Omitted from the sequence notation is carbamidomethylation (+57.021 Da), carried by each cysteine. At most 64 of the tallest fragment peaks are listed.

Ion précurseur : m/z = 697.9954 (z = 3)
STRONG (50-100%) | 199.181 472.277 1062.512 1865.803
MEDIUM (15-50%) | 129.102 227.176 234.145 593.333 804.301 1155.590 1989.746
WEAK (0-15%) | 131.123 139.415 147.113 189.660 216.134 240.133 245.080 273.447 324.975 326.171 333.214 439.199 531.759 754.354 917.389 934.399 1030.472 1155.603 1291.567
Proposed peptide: LLDEDSKNDPENEPYVSK
ID confidence: high
Modifications: none; Formula: C89H138N22O36; Calculated mass: 2090.9644 Da; Mass error: -0.0 ppm; Cleavages seen: 7 of 17; Source protein: KIF-binding protein (LOC113497275, A0A7E5VW94); Protein positions: 26-43; Species: Trichoplusia ni; Order not shown by the fragments: D3-K7, N8-D9, P10-E13, P14-Y15
Assigned peaks:
| m/z | ion |
|---|---|
| 129.102 | y1-18 |
| 147.113 | y1 |
| 199.181 | a2 |
| 216.134 | y2-18 |
| 227.176 | b2 |
| 234.145 | y2 |
| 240.133 | y4-17^2+ |
| 333.214 | y3 |
| 531.759 | y9^2+ |
| 593.333 | y5 |
| 1030.472 | b9 |
| 1062.512 | y9 |
| 1291.567 | y11 |
| 1865.803 | y16 |

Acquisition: Organisms in this study: Spodoptera frugiperda and Trichoplusia ni. Sample details: strain: High Five; material: cells; extract: tryptic peptides, high pH reversed-phase prefractionated; method: MaxQuant Andromeda peak list, HCD FTMS. Protein digestion was performed with trypsin. The software merged each recognised isotope cluster into one peak at charge 1.